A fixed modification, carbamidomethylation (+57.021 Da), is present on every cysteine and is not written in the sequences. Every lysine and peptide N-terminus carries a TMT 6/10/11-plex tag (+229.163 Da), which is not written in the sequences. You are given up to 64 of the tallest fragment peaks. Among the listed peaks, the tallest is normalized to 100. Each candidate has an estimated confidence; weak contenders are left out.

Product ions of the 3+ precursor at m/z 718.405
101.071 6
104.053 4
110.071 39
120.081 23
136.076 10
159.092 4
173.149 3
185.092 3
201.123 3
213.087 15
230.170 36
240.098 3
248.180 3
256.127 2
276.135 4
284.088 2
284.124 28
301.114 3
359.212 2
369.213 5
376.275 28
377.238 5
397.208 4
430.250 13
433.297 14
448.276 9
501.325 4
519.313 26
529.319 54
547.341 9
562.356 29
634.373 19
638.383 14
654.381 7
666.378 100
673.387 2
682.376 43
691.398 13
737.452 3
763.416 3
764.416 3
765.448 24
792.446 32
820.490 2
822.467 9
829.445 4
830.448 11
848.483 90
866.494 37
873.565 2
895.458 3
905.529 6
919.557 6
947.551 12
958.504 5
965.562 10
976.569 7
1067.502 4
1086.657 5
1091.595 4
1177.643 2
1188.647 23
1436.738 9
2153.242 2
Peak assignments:
y1 +K: 376.275
y2 +W: 562.356
y3 +E: 691.398
y4 +T: 792.446
y5 +I: 905.529
y6 +A: 976.569
y7 +D: 1091.595
y8 +P: 1188.647
b1 +E: 359.212
b2 +A: 430.250
b3 +V: 529.319
b4 +H: 666.378
b5 +V: 765.448
b6 +T: 866.494
b7 +V: 965.562
b9 +PD: 1177.643
y3-H2O: 673.387
b6-H2O: 848.483
b7-H2O: 947.551
a3: 501.325
a4: 638.383
a5: 737.452
internal PD-CO: 185.092
internal VT: 201.123
internal PD: 213.087
internal PDA: 284.124
internal PDAI: 397.208
immonium H: 110.071
immonium W: 159.092
tag ion: 230.170
Suggested sequence: EAVHVTVPDAITEWK, probability 0.99
Modified residues: only the fixed ones; Elemental formula: C93[13C]8H159N21[15N]2O28; Calculated mass: 2152.1934 Da; Share of listed intensity explained: 71%; Protein match: Alpha-2-macroglobulin-like protein 1 (A2ML1, A8K2U0); Protein positions: 750-764; Organism: Homo sapiens; Observed mass: 2152.193 Da; Residues whose order the peaks leave open: none

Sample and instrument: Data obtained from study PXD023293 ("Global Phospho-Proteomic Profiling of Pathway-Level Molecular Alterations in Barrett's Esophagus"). The sample derives from Homo sapiens. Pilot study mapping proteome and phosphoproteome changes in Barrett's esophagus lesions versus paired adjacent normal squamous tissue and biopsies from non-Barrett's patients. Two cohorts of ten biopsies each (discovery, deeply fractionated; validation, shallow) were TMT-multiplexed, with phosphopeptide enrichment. Sample conditions: material: esophageal biopsy; multiplexed: Barrett's esophagus, paired adjacent normal and non-Barrett's control biopsies. Digestion was done with trypsin. Note that the instrument was Q Exactive HF-X. Peaks come from MaxQuant's processed lists, in which most multiply charged fragments are given as 1+.